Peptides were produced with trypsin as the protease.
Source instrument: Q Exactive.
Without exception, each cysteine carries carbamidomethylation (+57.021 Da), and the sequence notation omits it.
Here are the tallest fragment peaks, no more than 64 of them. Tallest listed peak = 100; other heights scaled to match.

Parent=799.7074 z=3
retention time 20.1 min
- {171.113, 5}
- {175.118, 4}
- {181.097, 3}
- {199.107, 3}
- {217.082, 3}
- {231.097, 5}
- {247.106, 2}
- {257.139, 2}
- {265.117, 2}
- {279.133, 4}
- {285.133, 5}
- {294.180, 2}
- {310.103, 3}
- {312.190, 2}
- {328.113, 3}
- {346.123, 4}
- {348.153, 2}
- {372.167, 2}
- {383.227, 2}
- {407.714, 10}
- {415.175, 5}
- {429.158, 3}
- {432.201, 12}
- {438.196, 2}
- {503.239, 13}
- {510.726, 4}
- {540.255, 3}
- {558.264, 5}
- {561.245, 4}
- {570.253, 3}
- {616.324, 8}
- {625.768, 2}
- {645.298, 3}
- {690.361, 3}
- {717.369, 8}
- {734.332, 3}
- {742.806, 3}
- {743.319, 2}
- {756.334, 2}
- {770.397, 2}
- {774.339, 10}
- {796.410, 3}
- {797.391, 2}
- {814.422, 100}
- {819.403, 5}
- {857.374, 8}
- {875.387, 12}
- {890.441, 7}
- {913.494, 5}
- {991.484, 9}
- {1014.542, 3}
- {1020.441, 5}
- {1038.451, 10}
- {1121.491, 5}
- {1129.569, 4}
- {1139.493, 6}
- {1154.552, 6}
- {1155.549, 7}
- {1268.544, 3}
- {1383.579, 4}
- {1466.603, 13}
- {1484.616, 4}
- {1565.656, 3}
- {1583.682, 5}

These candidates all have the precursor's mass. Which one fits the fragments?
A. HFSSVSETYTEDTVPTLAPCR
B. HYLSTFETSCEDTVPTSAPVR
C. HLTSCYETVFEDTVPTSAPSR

HFSSVSETYTEDTVPTLAPCR, option A. Ion types: b and y; matched: 25 for A, 1 for B and 2 for C.

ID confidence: confident
What each peak is: 171.113 = PT-CO internal, 175.118 = y1, 181.097 = PT-H2O internal, 199.107 = PT internal, 217.082 = SE internal, 231.097 = ET internal, 247.106 = TY-H2O internal, 257.139 = a2, 265.117 = TY internal, 285.133 = b2, 294.180 = PTL-H2O internal, 312.190 = PTL internal, 328.113 = TED-H2O internal, 346.123 = TED internal, 372.167 = b3, 383.227 = PTLA internal, 407.714 = y7 2+, 415.175 = y3-NH3, 432.201 = y3, 438.196 = b8 2+, 503.239 = y4, 510.726 = b9-H2O 2+, 540.255 = b5-H2O, 558.264 = b5, 561.245 = b10-H2O 2+, 570.253 = b10 2+, 616.324 = y5, 625.768 = b11-H2O 2+, 645.298 = b6, 717.369 = y6, 742.806 = b13 2+, 756.334 = b7-H2O, 774.339 = b7, 796.410 = y7-H2O, 797.391 = y7-NH3, 814.422 = y7, 857.374 = b8-H2O, 875.387 = b8, 913.494 = y8, 1014.542 = y9, 1020.441 = b9-H2O, 1038.451 = b9, 1121.491 = b10-H2O, 1129.569 = y10, 1139.493 = b10, 1268.544 = b11, 1383.579 = b12, 1466.603 = b13-H2O, 1484.616 = b13, 1565.656 = b14-H2O, 1583.682 = b14